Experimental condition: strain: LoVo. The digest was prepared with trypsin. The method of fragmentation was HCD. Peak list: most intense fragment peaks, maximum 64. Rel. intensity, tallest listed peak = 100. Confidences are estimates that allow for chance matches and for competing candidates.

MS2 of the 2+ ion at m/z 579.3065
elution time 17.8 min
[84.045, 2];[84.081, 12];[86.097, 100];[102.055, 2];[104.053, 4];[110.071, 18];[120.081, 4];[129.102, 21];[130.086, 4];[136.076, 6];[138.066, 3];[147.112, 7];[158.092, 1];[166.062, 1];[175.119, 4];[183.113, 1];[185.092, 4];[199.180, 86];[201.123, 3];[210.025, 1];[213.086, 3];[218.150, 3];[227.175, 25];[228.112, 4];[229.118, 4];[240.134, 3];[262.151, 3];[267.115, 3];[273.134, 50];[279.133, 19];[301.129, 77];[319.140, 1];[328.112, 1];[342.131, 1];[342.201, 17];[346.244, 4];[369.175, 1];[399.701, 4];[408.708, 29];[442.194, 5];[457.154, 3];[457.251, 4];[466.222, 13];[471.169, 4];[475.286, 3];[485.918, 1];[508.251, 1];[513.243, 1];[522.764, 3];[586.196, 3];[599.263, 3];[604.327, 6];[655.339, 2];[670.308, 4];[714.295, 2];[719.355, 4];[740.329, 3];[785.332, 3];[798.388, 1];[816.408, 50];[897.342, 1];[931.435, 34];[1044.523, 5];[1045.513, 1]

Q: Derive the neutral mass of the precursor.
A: Applying (m/z − 1.00728) × 2 yields 1156.598 Da.

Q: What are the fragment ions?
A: E-H2O immonium (84.045) | K-NH3 immonium (84.081) | L/I immonium (86.097) | E immonium (102.055) | y1-H2O (129.102) | y1-NH3 (130.086) | y1 (147.112) | internal DP-CO (185.092) | a2 (199.180) | y2-NH3 (201.123) | internal DP (213.086) | y2 (218.150) | b2 (227.175) | internal ID (229.118) | internal DPD (328.112) | internal PDE (342.131) | b3 (342.201) | y3 (346.244) | y7-H2O(2+) (399.701) | y7(2+) (408.708) | internal DPDE (457.154) | y8(2+) (466.222) | internal PDEE (471.169) | y4 (475.286) | y9(2+) (522.764) | internal PDEEK (599.263) | y5 (604.327) | y6 (719.355) | y7 (816.408) | y8 (931.435) | y9 (1044.523)

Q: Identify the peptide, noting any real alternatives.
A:
- IIDPDEEKAK (near certain)